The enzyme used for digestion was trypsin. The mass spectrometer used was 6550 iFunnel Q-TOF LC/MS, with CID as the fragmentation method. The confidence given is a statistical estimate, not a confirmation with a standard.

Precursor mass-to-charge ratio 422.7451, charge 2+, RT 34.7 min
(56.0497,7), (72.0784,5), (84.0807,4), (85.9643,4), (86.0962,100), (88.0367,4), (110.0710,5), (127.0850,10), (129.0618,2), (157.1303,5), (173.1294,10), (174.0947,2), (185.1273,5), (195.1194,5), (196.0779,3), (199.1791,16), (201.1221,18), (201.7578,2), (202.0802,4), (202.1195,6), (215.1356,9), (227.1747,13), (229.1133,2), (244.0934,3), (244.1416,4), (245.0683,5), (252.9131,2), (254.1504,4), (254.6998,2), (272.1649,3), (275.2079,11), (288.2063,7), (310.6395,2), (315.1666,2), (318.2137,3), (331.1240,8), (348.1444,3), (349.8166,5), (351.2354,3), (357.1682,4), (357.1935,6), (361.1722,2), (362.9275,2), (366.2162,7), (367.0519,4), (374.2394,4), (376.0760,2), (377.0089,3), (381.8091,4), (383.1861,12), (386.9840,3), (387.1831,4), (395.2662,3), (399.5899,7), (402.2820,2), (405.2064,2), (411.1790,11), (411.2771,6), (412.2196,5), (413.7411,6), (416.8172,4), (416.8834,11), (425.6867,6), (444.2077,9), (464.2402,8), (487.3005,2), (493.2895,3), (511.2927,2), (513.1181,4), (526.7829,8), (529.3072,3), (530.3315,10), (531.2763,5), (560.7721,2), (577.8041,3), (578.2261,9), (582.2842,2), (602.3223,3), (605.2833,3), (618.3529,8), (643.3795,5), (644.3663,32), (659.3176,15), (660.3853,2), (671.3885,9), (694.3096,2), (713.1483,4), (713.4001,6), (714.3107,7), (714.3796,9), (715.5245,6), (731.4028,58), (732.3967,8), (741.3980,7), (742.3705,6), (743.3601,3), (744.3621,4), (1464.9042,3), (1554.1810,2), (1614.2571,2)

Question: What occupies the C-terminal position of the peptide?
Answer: It is arginine (R).

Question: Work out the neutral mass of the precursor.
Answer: It comes to 843.476 Da, via (m/z − 1.00728) × 2.

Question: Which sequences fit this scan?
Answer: ISNEILR
Estimated confidence: 90%
Other possibilities: none

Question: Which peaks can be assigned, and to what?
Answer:
- 86.10: Imm-L/I
- 731.40: y6
- 644.37: y5
- 201.12: b2
- 530.33: y4
- 173.13: a2
- 444.21: b4
- 714.38: y6-NH3
- 331.12: internal-SNE
- 288.21: y2
- 413.74: p-H2O++
- 713.40: y6-H2O
- 315.17: b3